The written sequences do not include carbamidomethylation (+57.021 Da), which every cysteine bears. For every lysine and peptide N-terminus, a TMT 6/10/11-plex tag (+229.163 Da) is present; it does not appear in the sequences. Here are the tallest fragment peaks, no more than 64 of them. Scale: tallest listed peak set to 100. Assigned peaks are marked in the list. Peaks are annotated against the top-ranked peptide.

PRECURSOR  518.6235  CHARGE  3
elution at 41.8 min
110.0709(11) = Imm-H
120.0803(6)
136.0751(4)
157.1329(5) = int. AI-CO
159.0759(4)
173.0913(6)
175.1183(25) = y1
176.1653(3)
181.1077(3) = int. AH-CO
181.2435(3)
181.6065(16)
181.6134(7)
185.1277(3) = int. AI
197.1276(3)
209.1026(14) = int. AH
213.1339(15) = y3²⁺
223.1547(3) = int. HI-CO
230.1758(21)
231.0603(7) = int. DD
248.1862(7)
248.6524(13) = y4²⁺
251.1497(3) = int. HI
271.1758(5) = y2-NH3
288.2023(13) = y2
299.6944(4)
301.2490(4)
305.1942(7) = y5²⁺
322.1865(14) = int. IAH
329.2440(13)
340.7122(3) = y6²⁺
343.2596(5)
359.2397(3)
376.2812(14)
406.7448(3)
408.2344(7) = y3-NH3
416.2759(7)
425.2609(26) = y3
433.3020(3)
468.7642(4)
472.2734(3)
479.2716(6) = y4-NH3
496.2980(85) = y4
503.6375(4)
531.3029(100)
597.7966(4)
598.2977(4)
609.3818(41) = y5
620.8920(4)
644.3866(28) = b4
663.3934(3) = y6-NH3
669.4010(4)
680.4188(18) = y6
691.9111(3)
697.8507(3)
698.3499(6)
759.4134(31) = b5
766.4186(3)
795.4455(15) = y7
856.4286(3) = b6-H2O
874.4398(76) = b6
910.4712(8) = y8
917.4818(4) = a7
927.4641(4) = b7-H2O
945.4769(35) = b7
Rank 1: VSDLDDAIAHIR [confident, 99%]
Modifications: only the fixed ones; Formula: C64[13C]4H113N18[15N]O22; Calculated monoisotopic mass: 1552.8412 Da; Matched intensity: 66%; Cleavages seen: 8 of 11; Source protein: Gamma-glutamyl phosphate reductase (proA, Q8X7N4); Precursor neutral mass: 1552.849 Da

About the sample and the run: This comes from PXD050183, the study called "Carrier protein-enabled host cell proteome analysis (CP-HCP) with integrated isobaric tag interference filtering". Source species: Escherichia coli. The sample: strain: DH5-alpha; material: cell lysate digest; medium: LB broth. Protein cleavage by trypsin. Recorded with HCD fragmentation (instrument: Orbitrap Fusion).